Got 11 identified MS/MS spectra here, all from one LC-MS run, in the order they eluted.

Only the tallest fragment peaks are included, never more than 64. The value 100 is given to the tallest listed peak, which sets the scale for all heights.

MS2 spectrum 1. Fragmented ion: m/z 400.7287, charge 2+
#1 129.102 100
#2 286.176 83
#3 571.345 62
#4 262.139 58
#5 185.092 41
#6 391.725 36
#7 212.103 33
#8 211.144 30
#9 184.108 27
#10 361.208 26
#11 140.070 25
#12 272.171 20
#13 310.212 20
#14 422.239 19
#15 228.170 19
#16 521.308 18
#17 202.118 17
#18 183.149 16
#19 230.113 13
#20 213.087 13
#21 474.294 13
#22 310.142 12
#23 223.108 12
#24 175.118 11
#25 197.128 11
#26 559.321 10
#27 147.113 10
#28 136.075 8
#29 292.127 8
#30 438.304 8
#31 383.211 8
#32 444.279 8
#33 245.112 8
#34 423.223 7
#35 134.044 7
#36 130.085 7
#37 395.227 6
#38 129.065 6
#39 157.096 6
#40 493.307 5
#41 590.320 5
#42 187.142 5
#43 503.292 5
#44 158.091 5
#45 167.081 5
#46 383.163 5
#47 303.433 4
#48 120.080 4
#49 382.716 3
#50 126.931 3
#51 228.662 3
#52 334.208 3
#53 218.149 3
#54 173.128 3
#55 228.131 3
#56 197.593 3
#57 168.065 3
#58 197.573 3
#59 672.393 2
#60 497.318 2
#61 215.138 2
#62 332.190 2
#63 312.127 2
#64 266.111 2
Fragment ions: 286.176 is y5²⁺; 571.345 is y5; 262.139 is y2; 391.725 is p-H2O²⁺; 212.103 is b2-H2O; 211.144 is int. PL; 361.208 is y3; 310.212 is int. PLV; 422.239 is b4-H2O; 228.170 is int. VK; 521.308 is b5-H2O; 202.118 is a2; 183.149 is int. PL-CO; 230.113 is b2; 213.087 is b2-NH3; 474.294 is y4; 310.142 is b3-NH3; 438.304 is int. PLVK; 245.112 is y2-NH3; 423.223 is b4-NH3; 134.044 is y1; 334.208 is b6²⁺; 672.393 is y6
Peptide call: QTPLVKD - very strong
Calculated mass: 799.4440 Da
Error: -1.4 ppm
Share of listed intensity explained: 56%
Bonds covered: 6 of 6

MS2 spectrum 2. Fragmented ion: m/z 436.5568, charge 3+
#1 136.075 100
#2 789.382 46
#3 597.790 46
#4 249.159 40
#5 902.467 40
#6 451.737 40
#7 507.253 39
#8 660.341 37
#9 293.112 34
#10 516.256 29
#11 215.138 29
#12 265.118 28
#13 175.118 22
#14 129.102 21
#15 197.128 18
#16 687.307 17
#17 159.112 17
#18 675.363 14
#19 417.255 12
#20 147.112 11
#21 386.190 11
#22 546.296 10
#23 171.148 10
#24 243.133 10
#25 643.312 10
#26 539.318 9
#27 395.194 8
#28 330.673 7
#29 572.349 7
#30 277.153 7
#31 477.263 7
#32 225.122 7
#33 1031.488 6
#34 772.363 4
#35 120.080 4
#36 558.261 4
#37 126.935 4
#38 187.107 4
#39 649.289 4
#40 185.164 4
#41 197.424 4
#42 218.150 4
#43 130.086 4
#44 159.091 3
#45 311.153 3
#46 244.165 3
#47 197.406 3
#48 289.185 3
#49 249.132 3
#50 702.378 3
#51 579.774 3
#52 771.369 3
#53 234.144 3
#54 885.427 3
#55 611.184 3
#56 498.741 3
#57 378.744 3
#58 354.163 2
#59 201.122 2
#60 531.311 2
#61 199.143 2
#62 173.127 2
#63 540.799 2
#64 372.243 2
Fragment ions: 136.075 is Imm-Y; 789.382 is y6; 597.790 is y9²⁺; 249.159 is a2; 902.467 is y7; 451.737 is y7²⁺; 507.253 is y8-H2O²⁺; 660.341 is y5; 293.112 is int. YE; 516.256 is y8²⁺; 215.138 is int. EL-CO; 265.118 is int. YE-CO; 175.118 is y1; 417.255 is y3; 386.190 is y6-H2O²⁺; 546.296 is y4; 243.133 is int. EL; 643.312 is y5-NH3; 395.194 is y6²⁺; 330.673 is y5²⁺; 277.153 is b2; 225.122 is int. EL-H2O; 772.363 is y6-NH3; 771.369 is y6-H2O
Peptide call: IYELENENKR - very strong
Calculated mass: 1306.6517 Da
Error: -2.4 ppm
Share of listed intensity explained: 73%
Bonds covered: 8 of 9

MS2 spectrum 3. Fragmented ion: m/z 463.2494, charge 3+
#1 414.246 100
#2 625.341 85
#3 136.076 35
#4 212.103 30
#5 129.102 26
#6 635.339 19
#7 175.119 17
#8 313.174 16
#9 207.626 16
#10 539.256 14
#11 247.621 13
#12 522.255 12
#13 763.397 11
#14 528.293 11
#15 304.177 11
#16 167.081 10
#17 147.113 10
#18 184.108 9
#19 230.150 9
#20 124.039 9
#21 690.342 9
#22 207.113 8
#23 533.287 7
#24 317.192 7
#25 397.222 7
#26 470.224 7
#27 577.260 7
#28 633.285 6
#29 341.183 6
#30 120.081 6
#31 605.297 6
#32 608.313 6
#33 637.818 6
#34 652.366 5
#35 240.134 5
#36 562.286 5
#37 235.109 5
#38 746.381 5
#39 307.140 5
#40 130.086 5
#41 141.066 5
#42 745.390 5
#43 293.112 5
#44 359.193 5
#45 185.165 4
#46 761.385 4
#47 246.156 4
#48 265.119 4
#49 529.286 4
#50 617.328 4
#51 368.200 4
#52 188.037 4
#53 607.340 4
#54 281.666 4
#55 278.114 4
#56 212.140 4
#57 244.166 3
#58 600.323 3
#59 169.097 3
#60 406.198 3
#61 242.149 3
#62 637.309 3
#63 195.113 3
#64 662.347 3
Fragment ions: 414.246 is y4; 625.341 is y6; 136.076 is Imm-Y; 212.103 is int. PN; 635.339 is b5; 175.119 is y1; 313.174 is y6²⁺; 207.626 is y4²⁺; 522.255 is b4; 763.397 is b6; 528.293 is y5; 184.108 is int. PN-CO; 230.150 is b2; 317.192 is y3; 397.222 is y4-NH3; 341.183 is b3-H2O; 608.313 is y6-NH3; 240.134 is int. PAA; 745.390 is b6-H2O; 293.112 is int. EY; 359.193 is b3; 246.156 is y2; 265.119 is int. EY-CO; 617.328 is b5-H2O; 607.340 is a5; 212.140 is b2-H2O; 169.097 is int. PA; 406.198 is int. EYL; 242.149 is int. LQ
Peptide call: TKEYLQPNPAAR - very strong
Calculated mass: 1386.7256 Da
Error: +0.6 ppm
Share of listed intensity explained: 66%
Bonds covered: 10 of 11

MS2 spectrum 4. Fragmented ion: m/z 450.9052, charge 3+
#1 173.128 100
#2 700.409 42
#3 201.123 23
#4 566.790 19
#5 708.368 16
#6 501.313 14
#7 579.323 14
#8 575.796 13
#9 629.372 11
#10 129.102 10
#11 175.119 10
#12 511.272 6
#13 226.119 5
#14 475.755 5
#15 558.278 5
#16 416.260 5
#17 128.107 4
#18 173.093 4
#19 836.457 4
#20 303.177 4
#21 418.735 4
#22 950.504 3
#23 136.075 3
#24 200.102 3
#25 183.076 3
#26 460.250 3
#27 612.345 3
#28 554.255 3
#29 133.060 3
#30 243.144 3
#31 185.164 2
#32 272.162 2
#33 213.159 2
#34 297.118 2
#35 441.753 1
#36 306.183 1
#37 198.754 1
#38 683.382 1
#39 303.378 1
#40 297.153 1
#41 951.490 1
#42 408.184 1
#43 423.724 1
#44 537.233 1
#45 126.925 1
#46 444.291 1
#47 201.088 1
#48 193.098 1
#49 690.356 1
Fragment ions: 173.128 is a2; 201.123 is b2; 566.790 is y9-H2O²⁺; 708.368 is y5; 579.323 is y4; 575.796 is y9²⁺; 175.119 is y1; 511.272 is y8²⁺; 475.755 is y7²⁺; 416.260 is y3; 173.093 is int. EA-CO; 836.457 is y6; 303.177 is y2; 418.735 is y6²⁺; 950.504 is y7; 136.075 is Imm-Y; 183.076 is int. EA-H2O; 243.144 is int. NK; 201.088 is int. EA; 690.356 is y5-H2O
Peptide call: SIEANKEYLQR - very strong
Calculated mass: 1349.6939 Da
Error: -0.1 ppm
Share of listed intensity explained: 65%
Bonds covered: 9 of 10

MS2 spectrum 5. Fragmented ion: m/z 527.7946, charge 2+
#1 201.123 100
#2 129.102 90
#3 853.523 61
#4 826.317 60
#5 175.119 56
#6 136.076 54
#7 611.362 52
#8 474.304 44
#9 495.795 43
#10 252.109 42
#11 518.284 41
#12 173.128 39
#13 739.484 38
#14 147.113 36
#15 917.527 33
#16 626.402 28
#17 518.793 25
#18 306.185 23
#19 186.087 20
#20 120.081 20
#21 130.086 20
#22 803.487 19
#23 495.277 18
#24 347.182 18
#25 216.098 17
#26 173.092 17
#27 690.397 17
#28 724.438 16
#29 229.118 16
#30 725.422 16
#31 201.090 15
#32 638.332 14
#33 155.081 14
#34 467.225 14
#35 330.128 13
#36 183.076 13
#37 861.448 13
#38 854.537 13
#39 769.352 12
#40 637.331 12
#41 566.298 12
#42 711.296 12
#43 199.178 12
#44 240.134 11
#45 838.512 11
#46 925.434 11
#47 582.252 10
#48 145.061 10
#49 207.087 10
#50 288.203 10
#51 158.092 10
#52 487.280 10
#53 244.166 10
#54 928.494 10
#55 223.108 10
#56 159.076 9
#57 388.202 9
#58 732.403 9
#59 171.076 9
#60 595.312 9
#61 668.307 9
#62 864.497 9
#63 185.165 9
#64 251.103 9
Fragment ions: 853.523 is y8-CH4SO; 175.119 is y1; 495.795 is p-CH4SO²⁺; 252.109 is b2; 739.484 is y7-CH4SO; 917.527 is y8; 626.402 is y6-CH4SO; 518.793 is p-H2O²⁺; 803.487 is y7; 347.182 is b3-H2O; 690.397 is y6; 288.203 is y2; 158.092 is y1-NH3
Peptide call: HNIGM(+15.99)VVIR - very strong
Calculated mass: 1053.5753 Da
Error: -0.7 ppm
Share of listed intensity explained: 27%
Bonds covered: 5 of 8

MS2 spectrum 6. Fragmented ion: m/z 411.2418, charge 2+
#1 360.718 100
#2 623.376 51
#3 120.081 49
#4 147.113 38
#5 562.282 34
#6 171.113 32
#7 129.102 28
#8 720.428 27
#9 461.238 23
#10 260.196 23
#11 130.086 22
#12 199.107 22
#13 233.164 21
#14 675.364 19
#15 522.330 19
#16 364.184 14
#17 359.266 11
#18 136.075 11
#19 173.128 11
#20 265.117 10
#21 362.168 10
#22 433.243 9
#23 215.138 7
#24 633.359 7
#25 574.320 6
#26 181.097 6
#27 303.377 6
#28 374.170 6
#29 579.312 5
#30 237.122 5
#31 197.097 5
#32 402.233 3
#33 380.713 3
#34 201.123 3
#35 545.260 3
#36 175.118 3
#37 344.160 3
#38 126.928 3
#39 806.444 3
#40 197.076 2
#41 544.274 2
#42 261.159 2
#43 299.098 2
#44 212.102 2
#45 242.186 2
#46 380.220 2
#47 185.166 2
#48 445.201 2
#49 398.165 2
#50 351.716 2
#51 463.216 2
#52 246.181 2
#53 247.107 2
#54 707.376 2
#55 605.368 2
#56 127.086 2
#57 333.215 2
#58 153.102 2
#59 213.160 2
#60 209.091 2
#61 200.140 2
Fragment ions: 360.718 is y6²⁺; 623.376 is y5; 147.113 is y1; 562.282 is b5; 171.113 is a2; 129.102 is y1-H2O; 720.428 is y6; 461.238 is int. PTYV; 260.196 is y2; 130.086 is y1-NH3; 199.107 is b2; 675.364 is b6; 522.330 is y4; 364.184 is int. TYV; 359.266 is y3; 136.075 is Imm-Y; 265.117 is int. TY; 362.168 is int. PTY; 574.320 is int. PTYVI; 181.097 is b2-H2O; 237.122 is int. TY-CO; 402.233 is p-H2O²⁺; 344.160 is int. PTY-H2O; 544.274 is b5-H2O; 242.186 is y2-H2O; 185.166 is int. VI-CO; 351.716 is y6-H2O²⁺; 463.216 is b4; 247.107 is int. TY-H2O; 605.368 is y5-H2O; 213.160 is int. VI
Peptide call: TPTYVIK - very strong
Calculated mass: 820.4695 Da
Error: -0.5 ppm
Share of listed intensity explained: 76%
Bonds covered: 6 of 6

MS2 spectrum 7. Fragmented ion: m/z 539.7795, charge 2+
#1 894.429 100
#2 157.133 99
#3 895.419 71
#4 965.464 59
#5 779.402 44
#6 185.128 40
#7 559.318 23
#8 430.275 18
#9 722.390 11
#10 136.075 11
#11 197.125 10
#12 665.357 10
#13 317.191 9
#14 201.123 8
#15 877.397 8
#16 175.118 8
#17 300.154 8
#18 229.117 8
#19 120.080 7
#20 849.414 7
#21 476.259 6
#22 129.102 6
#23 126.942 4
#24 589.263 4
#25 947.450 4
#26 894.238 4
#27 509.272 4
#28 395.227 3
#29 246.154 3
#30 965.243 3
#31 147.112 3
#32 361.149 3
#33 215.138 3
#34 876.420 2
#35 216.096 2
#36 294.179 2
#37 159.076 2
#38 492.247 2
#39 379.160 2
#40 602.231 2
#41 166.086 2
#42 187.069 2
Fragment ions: 894.429 is y8; 157.133 is a2; 965.464 is y9; 779.402 is y7; 185.128 is b2; 559.318 is y5; 430.275 is y4; 136.075 is Imm-Y; 317.191 is y3; 877.397 is y8-NH3; 175.118 is y1; 300.154 is b3; 947.450 is y9-H2O; 246.154 is y2; 876.420 is y8-H2O; 159.076 is int. AD-CO; 187.069 is int. AD
Peptide call: IADGYELAAR - very strong
Calculated mass: 1077.5455 Da
Error: -1.0 ppm
Share of listed intensity explained: 70%
Bonds covered: 8 of 9

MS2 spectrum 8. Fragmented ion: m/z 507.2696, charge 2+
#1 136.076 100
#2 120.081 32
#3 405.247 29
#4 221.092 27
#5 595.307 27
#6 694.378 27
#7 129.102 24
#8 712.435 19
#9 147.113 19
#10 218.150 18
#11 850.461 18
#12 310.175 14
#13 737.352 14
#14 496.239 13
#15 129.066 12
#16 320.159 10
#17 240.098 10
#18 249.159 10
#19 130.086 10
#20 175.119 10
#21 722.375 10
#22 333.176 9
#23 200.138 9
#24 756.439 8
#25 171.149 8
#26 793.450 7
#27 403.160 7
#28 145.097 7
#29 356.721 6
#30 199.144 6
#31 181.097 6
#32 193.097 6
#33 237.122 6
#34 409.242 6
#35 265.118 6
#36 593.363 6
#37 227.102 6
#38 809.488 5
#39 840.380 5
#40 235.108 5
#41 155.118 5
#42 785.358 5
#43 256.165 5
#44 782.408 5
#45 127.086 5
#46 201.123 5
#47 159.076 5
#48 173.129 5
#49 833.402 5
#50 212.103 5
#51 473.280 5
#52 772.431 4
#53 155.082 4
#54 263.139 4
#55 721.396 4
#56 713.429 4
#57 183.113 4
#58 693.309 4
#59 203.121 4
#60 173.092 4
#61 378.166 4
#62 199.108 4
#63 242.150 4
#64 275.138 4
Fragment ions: 136.076 is Imm-Y; 221.092 is b2; 595.307 is y5; 694.378 is y6; 129.102 is y1-H2O; 147.113 is y1; 218.150 is y2; 850.461 is y8; 496.239 is y4; 320.159 is b3; 130.086 is y1-NH3; 333.176 is y3; 200.138 is y2-H2O; 171.149 is int. VV-CO; 793.450 is y7; 199.144 is int. VV; 193.097 is a2; 256.165 is int. GVV; 201.123 is y2-NH3; 263.139 is int. VY; 378.166 is int. VYD
Peptide call: YGVVVYDAK - very strong
Calculated mass: 1012.5229 Da
Error: +1.7 ppm
Share of listed intensity explained: 52%
Bonds covered: 8 of 8

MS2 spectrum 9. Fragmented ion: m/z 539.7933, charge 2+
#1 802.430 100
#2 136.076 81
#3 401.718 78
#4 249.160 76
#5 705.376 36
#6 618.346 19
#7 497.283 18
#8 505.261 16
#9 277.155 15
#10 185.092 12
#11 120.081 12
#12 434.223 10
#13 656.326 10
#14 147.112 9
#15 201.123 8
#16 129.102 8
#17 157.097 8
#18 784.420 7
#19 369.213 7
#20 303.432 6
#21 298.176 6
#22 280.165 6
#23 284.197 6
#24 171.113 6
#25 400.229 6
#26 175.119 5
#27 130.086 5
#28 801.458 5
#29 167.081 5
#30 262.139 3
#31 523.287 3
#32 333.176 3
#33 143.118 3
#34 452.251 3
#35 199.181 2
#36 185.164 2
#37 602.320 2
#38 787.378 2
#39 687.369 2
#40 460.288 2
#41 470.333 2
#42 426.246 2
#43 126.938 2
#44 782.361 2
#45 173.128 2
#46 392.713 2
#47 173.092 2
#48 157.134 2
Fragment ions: 802.430 is y8; 136.076 is Imm-Y; 401.718 is y8²⁺; 249.160 is a2; 705.376 is y7; 618.346 is y6; 505.261 is y5; 277.155 is b2; 185.092 is int. PS; 434.223 is y4; 147.112 is y1; 201.123 is int. SL; 129.102 is y1-H2O; 157.097 is int. PS-CO; 784.420 is y8-H2O; 369.213 is int. PSLA; 298.176 is int. LPS; 280.165 is int. LPS-H2O; 130.086 is y1-NH3; 167.081 is int. PS-H2O; 262.139 is y2; 333.176 is y3; 687.369 is y7-H2O; 173.128 is int. SL-CO; 392.713 is y8-H2O²⁺; 173.092 is int. AT
Peptide call: YLPSLATADK - very strong
Calculated mass: 1077.5706 Da
Error: +1.3 ppm
Share of listed intensity explained: 84%
Bonds covered: 8 of 9

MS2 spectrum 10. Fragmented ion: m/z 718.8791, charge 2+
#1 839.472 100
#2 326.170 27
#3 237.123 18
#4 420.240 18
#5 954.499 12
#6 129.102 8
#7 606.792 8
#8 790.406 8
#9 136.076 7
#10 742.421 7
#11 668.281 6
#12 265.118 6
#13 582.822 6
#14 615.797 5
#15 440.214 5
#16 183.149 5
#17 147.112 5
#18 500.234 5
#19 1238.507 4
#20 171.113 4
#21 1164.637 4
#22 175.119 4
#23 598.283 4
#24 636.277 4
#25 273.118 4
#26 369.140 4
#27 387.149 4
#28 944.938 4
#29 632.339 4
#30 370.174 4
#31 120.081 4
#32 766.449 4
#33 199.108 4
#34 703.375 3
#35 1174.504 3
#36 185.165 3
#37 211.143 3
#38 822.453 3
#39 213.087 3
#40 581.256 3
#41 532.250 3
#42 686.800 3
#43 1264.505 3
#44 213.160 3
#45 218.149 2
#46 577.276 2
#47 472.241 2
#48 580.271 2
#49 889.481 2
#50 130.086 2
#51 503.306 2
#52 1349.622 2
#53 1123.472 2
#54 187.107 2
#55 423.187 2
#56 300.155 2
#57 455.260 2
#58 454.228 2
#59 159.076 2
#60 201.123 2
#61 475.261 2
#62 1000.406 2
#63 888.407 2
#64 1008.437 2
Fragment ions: 839.472 is y8; 326.170 is int. PLD; 420.240 is y8²⁺; 954.499 is y9; 742.421 is y7; 582.822 is y11²⁺; 440.214 is int. NPLD; 183.149 is int. PL-CO; 171.113 is int. AV; 1164.637 is y11; 175.119 is y1; 598.283 is b6; 273.118 is b3; 370.174 is b4; 211.143 is int. PL; 822.453 is y8-NH3; 213.087 is int. DP; 581.256 is b6-NH3; 580.271 is b6-H2O; 159.076 is b2; 201.123 is int. VT; 475.261 is y4
Peptide call: ASNPLDPPAVTQAR - very strong
Calculated mass: 1435.7419 Da
Error: +1.2 ppm
Share of listed intensity explained: 58%
Bonds covered: 8 of 13

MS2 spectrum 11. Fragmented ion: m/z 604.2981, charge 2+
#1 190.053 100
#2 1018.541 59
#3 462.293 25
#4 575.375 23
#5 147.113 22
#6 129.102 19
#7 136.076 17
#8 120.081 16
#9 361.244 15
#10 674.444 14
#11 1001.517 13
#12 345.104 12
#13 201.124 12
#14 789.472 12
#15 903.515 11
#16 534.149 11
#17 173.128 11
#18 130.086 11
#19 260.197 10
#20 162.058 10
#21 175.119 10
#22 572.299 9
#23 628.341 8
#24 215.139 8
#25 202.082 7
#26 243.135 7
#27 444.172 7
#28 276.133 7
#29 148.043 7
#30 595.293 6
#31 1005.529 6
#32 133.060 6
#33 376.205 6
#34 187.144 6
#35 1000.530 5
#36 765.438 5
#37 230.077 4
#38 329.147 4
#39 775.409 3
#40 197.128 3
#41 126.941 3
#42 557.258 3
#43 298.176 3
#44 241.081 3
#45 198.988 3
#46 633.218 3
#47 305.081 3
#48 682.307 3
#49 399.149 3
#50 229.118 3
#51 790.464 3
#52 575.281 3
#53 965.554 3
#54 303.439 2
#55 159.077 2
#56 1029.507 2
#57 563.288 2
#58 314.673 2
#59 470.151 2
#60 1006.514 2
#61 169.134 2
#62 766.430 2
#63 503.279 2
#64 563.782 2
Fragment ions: 190.053 is b1; 1018.541 is y9; 462.293 is y4; 575.375 is y5; 147.113 is y1; 129.102 is y1-H2O; 361.244 is y3; 674.444 is y6; 1001.517 is y9-NH3; 345.104 is int. DND; 789.472 is y7; 903.515 is y8; 534.149 is b4; 130.086 is y1-NH3; 260.197 is y2; 162.058 is a1; 572.299 is p-CH4SO²⁺; 215.139 is int. LT; 202.082 is int. DN-CO; 444.172 is int. DNDV; 595.293 is p-H2O²⁺; 187.144 is int. LT-CO; 1000.530 is y9-H2O; 230.077 is int. DN; 329.147 is int. NDV; 197.128 is int. LT-H2O; 241.081 is b2-CH4SO; 633.218 is b5; 305.081 is b2; 682.307 is b6-CH4SO; 470.151 is b4-CH4SO
Peptide call: (+42.01)-M(+15.99)DNDVLTTLK - very strong
Calculated mass: 1206.5802 Da
Error: +1.2 ppm
Share of listed intensity explained: 72%
Bonds covered: 9 of 9

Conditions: Species sampled: Stylophora pistillata. The study asks how two pocilloporid corals, Stylophora pistillata and Pocillopora damicornis, adjust their proteomes to ocean acidification. Colonies were kept for about two months in seawater at control (~480 ppm), moderate (~940 ppm) or high (~2800 ppm) pCO2, and whole-body tissue was analysed by label-free quantitative proteomics with three or more replicates per species and treatment. Recorded for this sample: material: whole body tissue; treatment: seawater pCO2 ~940 ppm; time: 62 days; medium: seawater at 28 C; method: Q Exactive HF, label-free. The protein sample was treated with trypsin for digestion. These are HCD spectra.